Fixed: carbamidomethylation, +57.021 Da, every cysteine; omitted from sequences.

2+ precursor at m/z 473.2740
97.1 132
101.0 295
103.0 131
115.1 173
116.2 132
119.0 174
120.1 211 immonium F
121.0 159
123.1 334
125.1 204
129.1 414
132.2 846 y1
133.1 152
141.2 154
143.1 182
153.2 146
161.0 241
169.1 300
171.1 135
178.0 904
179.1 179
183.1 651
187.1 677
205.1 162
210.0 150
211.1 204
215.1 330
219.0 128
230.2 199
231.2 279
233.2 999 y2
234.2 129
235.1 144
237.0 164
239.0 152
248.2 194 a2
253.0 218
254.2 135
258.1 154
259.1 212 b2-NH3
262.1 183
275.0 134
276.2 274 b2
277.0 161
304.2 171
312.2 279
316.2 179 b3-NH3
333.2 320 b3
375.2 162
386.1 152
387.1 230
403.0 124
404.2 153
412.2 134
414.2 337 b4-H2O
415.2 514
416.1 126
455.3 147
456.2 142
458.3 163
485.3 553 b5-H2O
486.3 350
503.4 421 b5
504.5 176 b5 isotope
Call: QFGVAPITI 70% / QFGVAPLTI 25%
Mass alone cannot separate the I and L versions.

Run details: Peptides were generated by digestion with trypsin. Fragmentation | HCD. MS2 resolution: low (0.5 m/z tolerance).